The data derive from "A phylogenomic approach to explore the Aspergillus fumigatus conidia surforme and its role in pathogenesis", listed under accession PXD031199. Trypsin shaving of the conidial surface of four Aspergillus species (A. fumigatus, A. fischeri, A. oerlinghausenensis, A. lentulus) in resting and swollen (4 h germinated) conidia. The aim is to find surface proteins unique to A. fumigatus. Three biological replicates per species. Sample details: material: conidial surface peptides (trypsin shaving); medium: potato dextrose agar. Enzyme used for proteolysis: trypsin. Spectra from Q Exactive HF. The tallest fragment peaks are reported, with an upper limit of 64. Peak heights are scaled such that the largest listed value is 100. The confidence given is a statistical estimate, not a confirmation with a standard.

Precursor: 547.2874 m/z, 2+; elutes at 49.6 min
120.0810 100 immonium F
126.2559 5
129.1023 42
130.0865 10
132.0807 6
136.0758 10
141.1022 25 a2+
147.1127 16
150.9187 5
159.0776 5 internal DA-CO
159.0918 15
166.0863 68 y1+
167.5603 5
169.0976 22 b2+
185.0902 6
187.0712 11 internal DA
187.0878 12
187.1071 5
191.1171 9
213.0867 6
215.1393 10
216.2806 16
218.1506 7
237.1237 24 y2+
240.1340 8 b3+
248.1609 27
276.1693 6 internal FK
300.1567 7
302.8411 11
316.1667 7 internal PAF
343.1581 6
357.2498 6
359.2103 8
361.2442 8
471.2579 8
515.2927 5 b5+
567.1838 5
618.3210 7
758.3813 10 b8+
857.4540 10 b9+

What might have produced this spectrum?
APAFKDAGVAF
Confidence in the match: confident
Also possible: none close

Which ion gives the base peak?
For m/z 120.0810, the assignment is immonium F: the immonium ion of phenylalanine.

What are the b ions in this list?
b2, b3, b5, b8 and b9.